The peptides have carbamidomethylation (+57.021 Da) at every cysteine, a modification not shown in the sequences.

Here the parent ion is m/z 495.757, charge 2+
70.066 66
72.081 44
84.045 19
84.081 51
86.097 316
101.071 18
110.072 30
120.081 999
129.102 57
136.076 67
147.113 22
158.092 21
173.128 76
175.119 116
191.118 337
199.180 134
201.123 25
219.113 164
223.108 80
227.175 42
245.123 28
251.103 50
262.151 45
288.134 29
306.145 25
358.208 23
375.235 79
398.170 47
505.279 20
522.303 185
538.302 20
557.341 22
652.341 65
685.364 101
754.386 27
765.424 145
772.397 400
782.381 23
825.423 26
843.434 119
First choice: FASYFLSR - 99%
Molecular formula: C48H67N11O12
Theoretical neutral mass: 989.4971 Da
Share of listed intensity explained: 82%
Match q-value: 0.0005
Observed mass: 989.499 Da
Residues the ladder does not order: none
Ion assignments:
* 120.081 = immonium F
* 772.397 = y6
* 191.118 = a2
* 86.097 = immonium L/I
* 522.303 = y4
* 219.113 = b2
* 843.434 = y7
* 175.119 = y1
* 685.364 = y5
* 223.108 = internal-SY-CO
* 375.235 = y3
* 173.128 = internal-LS-CO
* 136.076 = immonium Y
* 251.103 = internal-SY
* 398.170 = internal-SYF
* 262.151 = y2
* 288.134 = b3-H2O
* 245.123 = y2-NH3
* 754.386 = y6-H2O
* 825.423 = y7-H2O
* 306.145 = b3
* 201.123 = internal-LS
* 358.208 = y3-NH3
* 158.092 = y1-NH3
* 505.279 = y4-NH3

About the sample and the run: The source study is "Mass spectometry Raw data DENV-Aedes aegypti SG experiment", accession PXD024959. The study's record names Aedes aegypti and Dengue virus. Protein digestion was performed with trypsin.